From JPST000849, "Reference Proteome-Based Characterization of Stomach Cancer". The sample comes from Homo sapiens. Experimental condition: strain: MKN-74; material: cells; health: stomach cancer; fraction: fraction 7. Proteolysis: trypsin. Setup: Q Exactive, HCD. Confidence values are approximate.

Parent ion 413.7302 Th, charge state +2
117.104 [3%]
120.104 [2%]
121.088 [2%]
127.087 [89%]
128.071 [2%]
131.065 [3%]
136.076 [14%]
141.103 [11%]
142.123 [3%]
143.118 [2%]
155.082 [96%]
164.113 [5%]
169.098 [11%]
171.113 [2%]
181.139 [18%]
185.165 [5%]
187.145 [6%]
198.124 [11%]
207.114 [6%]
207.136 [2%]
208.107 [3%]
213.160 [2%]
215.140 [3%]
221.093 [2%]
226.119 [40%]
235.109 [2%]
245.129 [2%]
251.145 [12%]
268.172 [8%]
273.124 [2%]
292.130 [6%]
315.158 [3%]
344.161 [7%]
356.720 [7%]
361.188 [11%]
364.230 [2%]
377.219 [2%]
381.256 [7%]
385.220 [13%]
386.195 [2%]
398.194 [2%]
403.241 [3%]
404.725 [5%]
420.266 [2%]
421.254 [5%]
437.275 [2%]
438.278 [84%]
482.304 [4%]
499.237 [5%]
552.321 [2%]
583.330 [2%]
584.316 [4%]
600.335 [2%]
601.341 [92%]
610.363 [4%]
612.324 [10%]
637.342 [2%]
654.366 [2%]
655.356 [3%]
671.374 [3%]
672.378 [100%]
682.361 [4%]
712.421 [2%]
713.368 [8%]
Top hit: GPAYGLSR[Label:13C(6)]
Probability correct: 0.99
Modifications: a heavy SILAC label on R8
Formula: C30[13C]6H57N11O11
Bonds covered: 7 of 7
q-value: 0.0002
Protein match: Transgelin-2 (TAGLN2, P37802)
Order taken from the database: none
Ions assigned: 672.38 = y6, 155.08 = b2, 601.34 = y5, 127.09 = a2, 438.28 = y4, 226.12 = b3, 181.14 = y1, 136.08 = immonium Y, 385.22 = y7 2+, 251.15 = y2-NH3, 198.12 = a3, 141.10 = internal-PA-CO, 169.10 = internal-PA, 268.17 = y2, 381.26 = y3, 207.11 = internal-AY-CO, 292.13 = internal-AYG, 164.11 = y1-NH3, 404.73 = precursor-H2O 2+, 421.25 = y4-NH3, 584.32 = y5-NH3, 655.36 = y6-NH3, 208.11 = b3-H2O, 654.37 = y6-H2O, 420.27 = y4-H2O, 221.09 = internal-YG, 583.33 = y5-H2O, 364.23 = y3-NH3, 143.12 = internal-GL-CO, 235.11 = internal-AY, 171.11 = internal-GL